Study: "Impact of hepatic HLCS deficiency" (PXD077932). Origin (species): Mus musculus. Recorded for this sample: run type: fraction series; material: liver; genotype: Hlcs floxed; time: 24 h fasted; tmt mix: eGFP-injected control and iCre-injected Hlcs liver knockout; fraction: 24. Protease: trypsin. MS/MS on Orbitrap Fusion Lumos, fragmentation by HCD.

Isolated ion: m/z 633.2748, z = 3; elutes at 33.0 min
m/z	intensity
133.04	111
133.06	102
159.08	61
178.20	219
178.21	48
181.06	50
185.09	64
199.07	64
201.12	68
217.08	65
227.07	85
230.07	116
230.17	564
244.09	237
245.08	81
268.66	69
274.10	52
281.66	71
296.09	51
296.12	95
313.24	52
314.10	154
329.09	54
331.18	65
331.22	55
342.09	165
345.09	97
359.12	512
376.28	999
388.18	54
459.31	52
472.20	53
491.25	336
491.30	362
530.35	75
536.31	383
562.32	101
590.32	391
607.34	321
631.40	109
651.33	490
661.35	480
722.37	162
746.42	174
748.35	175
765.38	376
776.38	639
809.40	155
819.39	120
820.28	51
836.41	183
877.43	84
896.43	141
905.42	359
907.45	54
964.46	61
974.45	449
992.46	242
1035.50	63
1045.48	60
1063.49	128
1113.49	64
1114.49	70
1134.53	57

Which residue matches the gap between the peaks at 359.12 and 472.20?
The residue mass of leucine or isoleucine (L/I) is 113.08, which matches the gap of 113.08.

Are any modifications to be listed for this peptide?
Yes, namely carbamidomethylation on C9, carbamidomethylation on C14 and a TMT 6/10/11-plex tag on K15.

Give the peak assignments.
376.28: y1 +K(tmt)
536.31: y2 +C(cam)
268.66: y2++
607.34: y3 +A
722.37: y4 +D
809.40: y5 +S
896.43: y6 +S
1113.49: y8 +GC(cam)
244.09: b2 +DQ
359.12: b3 +D
472.20: b4 +L
590.32: y3-NH3
227.07: b2-NH3
342.09: b3-NH3
274.10: internal-SEG
133.04: C(cam) immonium
230.17: intact tag
1114.49: y8 13C

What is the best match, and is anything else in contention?
DQDLPSEGC(cam)SSDAC(cam)K(tmt)
Reliability: firm

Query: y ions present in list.
y1, y2, y3, y4, y5, y6 and y8.

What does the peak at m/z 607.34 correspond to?
That's y3 at m/z 607.34, in other words the last 3 residues (ACK), charge 1+.

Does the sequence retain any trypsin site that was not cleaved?
Missed sites: 0.